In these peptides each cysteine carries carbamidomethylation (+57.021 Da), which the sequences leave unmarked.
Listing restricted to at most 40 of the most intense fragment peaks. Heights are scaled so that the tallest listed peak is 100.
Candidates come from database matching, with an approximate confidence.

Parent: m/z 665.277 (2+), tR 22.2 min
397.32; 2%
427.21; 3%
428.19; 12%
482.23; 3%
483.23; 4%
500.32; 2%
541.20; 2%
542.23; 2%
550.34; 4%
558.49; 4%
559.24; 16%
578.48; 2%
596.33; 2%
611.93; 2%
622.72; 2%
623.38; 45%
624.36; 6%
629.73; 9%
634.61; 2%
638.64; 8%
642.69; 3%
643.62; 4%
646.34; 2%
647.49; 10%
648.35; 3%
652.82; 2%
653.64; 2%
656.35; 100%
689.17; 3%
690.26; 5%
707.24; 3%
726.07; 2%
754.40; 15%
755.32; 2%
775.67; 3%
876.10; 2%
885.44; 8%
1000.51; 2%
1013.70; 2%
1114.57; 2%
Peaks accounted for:
397.32	y3 +SYK
623.38	y5 +PE
754.40	y6 +M
885.44	y7 +M
1000.51	y8 +D
1114.57	y9 +N
707.24	b6
427.21	b4-H2O
428.19	b4-NH3
559.24	b5-NH3
689.17	b6-H2O
690.26	b6-NH3
656.35	precursor-H2O++
624.36	y5 13C
755.32	y6 13C
Possible identities:
* QSNDMMPESYK: very strong, 99%
Chemical formula: C54H84N14O21S2 | Intensity explained: 73% | Bond coverage: 6 of 10 | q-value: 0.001 | Observed mass: 1328.539 Da | Order not shown by the fragments: Q1-S2, P7-E8, S9-K11

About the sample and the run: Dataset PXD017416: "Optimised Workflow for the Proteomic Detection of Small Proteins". The sample derives from Bacillus subtilis subsp. subtilis str. 168. Digestion enzyme: trypsin. Spectra were acquired by CID fragmentation. Low-resolution MS/MS; allow 0.5 m/z on fragment masses.